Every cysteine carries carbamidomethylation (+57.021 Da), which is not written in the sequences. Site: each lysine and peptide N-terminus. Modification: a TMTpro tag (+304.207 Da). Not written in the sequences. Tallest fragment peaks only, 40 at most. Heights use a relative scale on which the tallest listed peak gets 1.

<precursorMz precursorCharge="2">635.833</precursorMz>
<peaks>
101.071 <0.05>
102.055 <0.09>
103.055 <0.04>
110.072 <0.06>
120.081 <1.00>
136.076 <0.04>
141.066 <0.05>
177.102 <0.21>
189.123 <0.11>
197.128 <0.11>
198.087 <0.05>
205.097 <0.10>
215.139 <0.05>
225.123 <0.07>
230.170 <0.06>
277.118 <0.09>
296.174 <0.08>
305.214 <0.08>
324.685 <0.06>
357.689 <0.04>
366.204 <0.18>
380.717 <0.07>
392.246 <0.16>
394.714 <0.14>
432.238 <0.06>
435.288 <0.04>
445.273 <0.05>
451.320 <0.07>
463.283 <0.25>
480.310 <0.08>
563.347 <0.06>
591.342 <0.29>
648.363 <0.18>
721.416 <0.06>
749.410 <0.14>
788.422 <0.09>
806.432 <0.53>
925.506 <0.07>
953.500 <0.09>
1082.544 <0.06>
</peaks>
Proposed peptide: SAQGTGFELG (confident, 99%)
Modifications: only the fixed ones
Elemental formula: C49[13C]7H88N12[15N]2O19
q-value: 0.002
Measured neutral mass: 1269.651 Da
Cleavage: one end was not made by the enzyme
Labelled peaks:
101.071,Q immonium
102.055,E immonium
120.081,F immonium
177.102,internal-GF-CO
189.123,y2
205.097,internal-GF
277.118,internal-FE
305.214,whole tag
392.246,b1
435.288,a2
445.273,b2-H2O
463.283,b2
563.347,a3
591.342,b3
648.363,b4
721.416,a5
749.410,b5
788.422,b6-H2O
806.432,b6
925.506,a7
953.500,b7
1082.544,b8

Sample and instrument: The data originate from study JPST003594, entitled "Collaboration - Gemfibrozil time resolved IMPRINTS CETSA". The sample derives from Homo sapiens. Cleaved with trypsin. Recorded with HCD fragmentation (instrument: Q Exactive).